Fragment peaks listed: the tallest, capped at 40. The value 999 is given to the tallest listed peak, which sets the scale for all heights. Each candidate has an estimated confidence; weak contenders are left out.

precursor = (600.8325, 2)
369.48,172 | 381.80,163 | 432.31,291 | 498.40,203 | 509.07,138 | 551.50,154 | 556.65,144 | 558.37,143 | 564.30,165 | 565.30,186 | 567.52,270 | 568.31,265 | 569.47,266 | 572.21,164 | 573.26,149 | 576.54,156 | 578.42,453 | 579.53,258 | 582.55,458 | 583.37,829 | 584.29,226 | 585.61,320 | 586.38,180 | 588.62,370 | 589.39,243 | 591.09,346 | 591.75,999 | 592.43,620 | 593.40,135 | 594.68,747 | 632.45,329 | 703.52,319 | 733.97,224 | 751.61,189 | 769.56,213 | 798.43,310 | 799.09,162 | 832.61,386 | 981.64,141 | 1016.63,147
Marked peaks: 591.75 = parent-H2O++, 832.61 = y7+, 632.45 = y5+, 703.52 = y6+, 432.31 = y3+, 569.47 = b6+, 769.56 = b8+, 498.40 = b5+, 751.61 = b8-H2O+, 369.48 = b4+, 551.50 = b6-H2O+, 1016.63 = y9+, 509.07 = y9++
Peptide: LAALEASIEQR (prob. 99%)
Formula: C51H89N15O18; Monoisotopic mass: 1199.6510 Da; Mass error: -0.5 ppm; Bond coverage: 5 of 10

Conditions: The biological source of the sample is Mus musculus. Sample conditions: strain: C57BL/6; material: brain cortex. For digestion, trypsin was used. Peptides were fragmented with CID and the spectra were recorded on Orbitrap Fusion Lumos. Fragment masses are of low resolution, good to about 0.5 m/z.